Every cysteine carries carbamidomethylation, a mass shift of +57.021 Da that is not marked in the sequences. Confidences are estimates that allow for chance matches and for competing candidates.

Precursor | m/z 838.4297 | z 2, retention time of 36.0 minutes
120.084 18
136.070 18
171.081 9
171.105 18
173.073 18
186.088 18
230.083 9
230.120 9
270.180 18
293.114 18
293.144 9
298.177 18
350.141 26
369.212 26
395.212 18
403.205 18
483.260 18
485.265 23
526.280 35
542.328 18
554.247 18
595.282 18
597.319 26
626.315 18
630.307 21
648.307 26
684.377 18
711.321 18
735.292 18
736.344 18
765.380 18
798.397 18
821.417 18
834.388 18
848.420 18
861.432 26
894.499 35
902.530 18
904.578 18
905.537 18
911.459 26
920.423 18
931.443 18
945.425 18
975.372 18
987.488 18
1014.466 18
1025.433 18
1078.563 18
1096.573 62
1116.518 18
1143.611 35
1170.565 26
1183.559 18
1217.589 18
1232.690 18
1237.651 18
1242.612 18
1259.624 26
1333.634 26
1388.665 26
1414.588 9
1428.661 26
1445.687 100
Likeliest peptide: LDPSIANSINAYEGLV (prob. 99%)
Modifications: none | Elemental formula: C74H118N18O26 | Monoisotopic mass: 1674.8465 Da | Share of listed intensity explained: 34% | Bonds covered: 8 of 15
Interpreted peaks:
m/z 765.380: y7
m/z 526.280: b5
m/z 597.319: b6
m/z 798.397: b8
m/z 1096.573: b11
m/z 1259.624: b12
m/z 1388.665: b13
m/z 1445.687: b14
m/z 270.180: y3-18
m/z 861.432: y8-17
m/z 1078.563: b11-18
m/z 1242.612: b12-17
m/z 1428.661: b14-17
m/z 298.177: a3
m/z 369.212: internal PSIA

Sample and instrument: Recorded for this sample: organism: Schwanniomyces etchellsii; strain: CECT 11406; material: yeast cells. Enzyme: trypsin. Run on TripleTOF 6600+.